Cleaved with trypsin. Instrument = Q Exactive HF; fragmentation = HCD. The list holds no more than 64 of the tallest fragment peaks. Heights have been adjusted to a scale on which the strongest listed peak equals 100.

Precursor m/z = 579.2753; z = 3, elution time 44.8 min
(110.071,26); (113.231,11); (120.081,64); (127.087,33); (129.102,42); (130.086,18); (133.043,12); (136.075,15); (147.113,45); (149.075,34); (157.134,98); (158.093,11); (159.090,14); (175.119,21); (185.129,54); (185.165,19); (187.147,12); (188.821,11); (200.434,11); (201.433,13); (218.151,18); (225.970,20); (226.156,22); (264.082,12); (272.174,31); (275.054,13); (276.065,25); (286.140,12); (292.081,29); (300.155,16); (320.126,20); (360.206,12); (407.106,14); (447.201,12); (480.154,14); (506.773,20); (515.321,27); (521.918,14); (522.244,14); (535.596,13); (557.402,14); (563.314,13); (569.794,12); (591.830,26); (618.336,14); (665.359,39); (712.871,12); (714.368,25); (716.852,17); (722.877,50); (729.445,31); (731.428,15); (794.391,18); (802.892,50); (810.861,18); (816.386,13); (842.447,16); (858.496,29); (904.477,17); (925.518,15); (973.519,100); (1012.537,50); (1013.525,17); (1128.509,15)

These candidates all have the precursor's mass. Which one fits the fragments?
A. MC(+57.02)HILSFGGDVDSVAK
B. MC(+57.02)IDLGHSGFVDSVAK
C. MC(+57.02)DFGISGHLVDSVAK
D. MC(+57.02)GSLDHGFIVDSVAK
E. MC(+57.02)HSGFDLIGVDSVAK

C: MC(+57.02)DFGISGHLVDSVAK. Match counts for b and y ions: 6 for A, 6 for B, 14 for C, 7 for D and 6 for E.

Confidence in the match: high
Ions assigned:
- Imm-F, 120.081
- y15++, 802.892
- y14++, 722.877
- y10, 1012.537
- y1, 147.113
- y1-H2O, 129.102
- y13++, 665.359
- b2, 292.081
- y12++, 591.830
- Imm-H, 110.071
- y14-NH3++, 714.368
- y10++, 506.773
- internal DFG, 320.126
- y1-NH3, 130.086
- y2, 218.151
- y15-NH3++, 794.391
- y9, 925.518
- y7, 731.428
- internal C(+57.02)DFG, 480.154
- y6, 618.336
- b3, 407.106
- y11++, 563.314
- y15+++, 535.596
- a2, 264.082
- Imm-C(cam), 133.043
Likely also present: ALDEGDIALLK/2 at m/z 579.32, with b2 185.129, b3 300.155, y5 557.402, y8 858.496, y9 973.519